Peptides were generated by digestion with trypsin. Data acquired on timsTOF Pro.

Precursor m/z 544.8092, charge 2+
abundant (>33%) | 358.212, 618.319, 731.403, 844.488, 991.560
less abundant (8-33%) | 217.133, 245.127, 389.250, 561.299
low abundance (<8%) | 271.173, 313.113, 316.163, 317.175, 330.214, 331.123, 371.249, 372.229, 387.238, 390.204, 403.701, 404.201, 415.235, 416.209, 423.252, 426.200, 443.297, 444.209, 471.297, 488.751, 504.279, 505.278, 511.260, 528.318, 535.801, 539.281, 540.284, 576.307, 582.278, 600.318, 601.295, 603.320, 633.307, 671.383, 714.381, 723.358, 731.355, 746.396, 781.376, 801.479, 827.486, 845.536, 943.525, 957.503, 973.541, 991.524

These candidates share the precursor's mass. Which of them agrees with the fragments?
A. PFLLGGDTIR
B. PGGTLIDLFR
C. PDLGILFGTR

The answer is A.

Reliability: very high, 99%
Fragment ions: a2+ at 217.133, b2+ at 245.127, y2-NH3+ at 271.173, a3+ at 330.214, int. GGDT at 331.123, b3+ at 358.212, y3+ at 389.250, b4+ at 471.297, y4+ at 504.279, b5+ at 528.318, p-H2O++ at 535.801, y5+ at 561.299, y6-NH3+ at 601.295, y6+ at 618.319, y7-NH3+ at 714.381, y7+ at 731.403, y8+ at 844.488, y9-H2O+ at 973.541, y9+ at 991.560